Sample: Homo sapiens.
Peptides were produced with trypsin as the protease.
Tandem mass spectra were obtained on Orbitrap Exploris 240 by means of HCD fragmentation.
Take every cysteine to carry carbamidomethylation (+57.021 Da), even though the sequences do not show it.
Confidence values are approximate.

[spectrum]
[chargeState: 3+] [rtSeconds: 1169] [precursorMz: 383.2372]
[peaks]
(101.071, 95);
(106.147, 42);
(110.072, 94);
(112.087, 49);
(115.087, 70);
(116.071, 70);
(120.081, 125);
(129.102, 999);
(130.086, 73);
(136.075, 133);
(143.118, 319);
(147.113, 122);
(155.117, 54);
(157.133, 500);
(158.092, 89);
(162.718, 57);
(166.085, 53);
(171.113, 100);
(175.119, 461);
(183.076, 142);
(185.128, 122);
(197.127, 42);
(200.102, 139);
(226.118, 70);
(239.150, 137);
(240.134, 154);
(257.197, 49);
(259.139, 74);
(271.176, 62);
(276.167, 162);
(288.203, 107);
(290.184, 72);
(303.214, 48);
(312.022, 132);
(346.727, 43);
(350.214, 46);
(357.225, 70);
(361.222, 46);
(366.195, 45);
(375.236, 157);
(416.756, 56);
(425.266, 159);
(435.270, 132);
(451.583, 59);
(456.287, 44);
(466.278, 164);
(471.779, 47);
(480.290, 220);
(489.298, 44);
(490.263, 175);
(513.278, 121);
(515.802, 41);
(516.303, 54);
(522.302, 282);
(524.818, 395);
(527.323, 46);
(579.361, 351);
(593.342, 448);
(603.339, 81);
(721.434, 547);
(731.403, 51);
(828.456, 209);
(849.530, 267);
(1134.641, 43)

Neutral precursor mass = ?
First m/z − 1.00728, then × 3: 1146.690 Da.

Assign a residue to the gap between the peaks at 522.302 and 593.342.
The two peaks differ by 71.040; this matches alanine (A), residue mass 71.037.

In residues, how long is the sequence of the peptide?
10 residues long.

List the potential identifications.
1. VAQKKASFLR, probability 99%

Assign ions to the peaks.
immonium Q = 101.071; immonium R-NH3 = 112.087; immonium F = 120.081; a2 = 143.118; y1-NH3 = 158.092; b2 = 171.113; y1 = 175.119; AQ internal = 200.102; KK internal = 257.197; a3 = 271.176; y2 = 288.203; y9+++ = 350.214; b7++ = 357.225; y6++ = 361.222; y7-NH3++ = 416.756; y7++ = 425.266; y3 = 435.270; y8-H2O++ = 480.290; y8++ = 489.298; y9-NH3++ = 516.303; y4 = 522.302; y9++ = 524.818; y5 = 593.342; y6 = 721.434; y7 = 849.530